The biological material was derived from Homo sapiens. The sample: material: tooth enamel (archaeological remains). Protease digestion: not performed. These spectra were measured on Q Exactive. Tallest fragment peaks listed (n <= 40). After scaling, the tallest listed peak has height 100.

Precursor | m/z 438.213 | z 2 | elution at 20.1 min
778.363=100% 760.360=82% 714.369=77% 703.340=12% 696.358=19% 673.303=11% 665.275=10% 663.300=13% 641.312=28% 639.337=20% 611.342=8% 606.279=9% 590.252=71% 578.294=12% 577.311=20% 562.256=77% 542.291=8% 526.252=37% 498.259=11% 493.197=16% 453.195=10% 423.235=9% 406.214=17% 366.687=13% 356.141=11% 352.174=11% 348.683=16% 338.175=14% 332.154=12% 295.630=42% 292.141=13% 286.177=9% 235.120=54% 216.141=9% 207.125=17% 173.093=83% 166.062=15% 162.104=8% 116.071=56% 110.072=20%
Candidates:
#1 PHM(+15.99)AHLGP, 99%
Theoretical neutral mass: 874.4120 Da | Matched intensity: 83% | Protein match: Enamelin (ENAM, Q9NRM1)
Assigned peaks:
778.363=100%[y7] 760.360=82%[b7] 714.369=77%[y7-64] 703.340=12%[b6] 696.358=19%[b7-64] 673.303=11%[none] 665.275=10%[none] 663.300=13%[none] 641.312=28%[y6] 639.337=20%[b6-64] 611.342=8%[none] 606.279=9%[none] 590.252=71%[b5] 578.294=12%[none] 577.311=20%[y6-64] 562.256=77%[a5] 542.291=8%[none] 526.252=37%[b5-64] 498.259=11%[none] 493.197=16%[internal HM(+15.99)AH] 453.195=10%[b4] 423.235=9%[y4] 406.214=17%[parent-64^2] 366.687=13%[none] 356.141=11%[internal HM(+15.99)A] 352.174=11%[b6^2] 348.683=16%[none] 338.175=14%[none] 332.154=12%[none] 295.630=42%[b5^2] 292.141=13%[none] 286.177=9%[y3] 235.120=54%[b2] 216.141=9%[none] 207.125=17%[a2] 173.093=83%[y2] 166.062=15%[none] 162.104=8%[none] 116.071=56%[y1] 110.072=20%[Imm-H]